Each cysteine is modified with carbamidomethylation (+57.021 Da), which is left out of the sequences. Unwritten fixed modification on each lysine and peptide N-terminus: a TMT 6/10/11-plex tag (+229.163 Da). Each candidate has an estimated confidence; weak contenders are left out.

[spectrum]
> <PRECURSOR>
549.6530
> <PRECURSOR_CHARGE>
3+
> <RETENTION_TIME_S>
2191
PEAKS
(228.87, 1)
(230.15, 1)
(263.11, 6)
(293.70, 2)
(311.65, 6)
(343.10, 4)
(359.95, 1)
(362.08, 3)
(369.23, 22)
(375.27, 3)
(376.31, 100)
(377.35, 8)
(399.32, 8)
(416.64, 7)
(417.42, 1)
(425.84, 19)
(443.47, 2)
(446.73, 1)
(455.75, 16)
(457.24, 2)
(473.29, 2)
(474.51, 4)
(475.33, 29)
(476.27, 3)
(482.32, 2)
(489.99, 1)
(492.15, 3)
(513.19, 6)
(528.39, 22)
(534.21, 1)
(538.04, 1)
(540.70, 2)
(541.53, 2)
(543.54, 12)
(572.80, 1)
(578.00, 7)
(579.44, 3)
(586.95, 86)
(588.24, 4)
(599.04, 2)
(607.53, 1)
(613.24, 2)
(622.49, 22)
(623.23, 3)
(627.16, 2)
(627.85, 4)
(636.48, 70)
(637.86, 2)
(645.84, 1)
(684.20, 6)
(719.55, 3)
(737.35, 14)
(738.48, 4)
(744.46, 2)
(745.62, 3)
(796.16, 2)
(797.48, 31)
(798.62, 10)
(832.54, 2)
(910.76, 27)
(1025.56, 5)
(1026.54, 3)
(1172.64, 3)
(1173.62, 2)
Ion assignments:
y1: 376.31
y2: 475.33
y3: 622.49
y3++: 311.65
y4: 737.35
y4++: 369.23
y5++: 425.84
b5: 797.48
b5++: 399.32
b6++: 455.75
b7: 1025.56
b8: 1172.64
b8++: 586.95
b9++: 636.48
y2-H2O: 457.24
y6-H2O++: 473.29
b8-H2O++: 578.00
y1 13C: 377.35
y2 13C: 476.27
y4 13C: 738.48
b5 13C: 798.62
b7 13C: 1026.54
b8 13C: 1173.62
Sequence: IPDEIIDM[+15.9949]VK, probability 0.99
Modifications: oxidation on M8
Theoretical neutral mass: 1645.9366 Da
Measured neutral mass: 1645.937 Da
Residues whose order the peaks leave open: I1-I5

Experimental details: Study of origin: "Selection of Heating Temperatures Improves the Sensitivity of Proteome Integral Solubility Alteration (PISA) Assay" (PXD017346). Sample organism: Homo sapiens. The sample: material: cell line lysate. Digest: trypsin. Which instrument and fragmentation? Orbitrap Fusion and CID. Fragment tolerance: 0.5 m/z.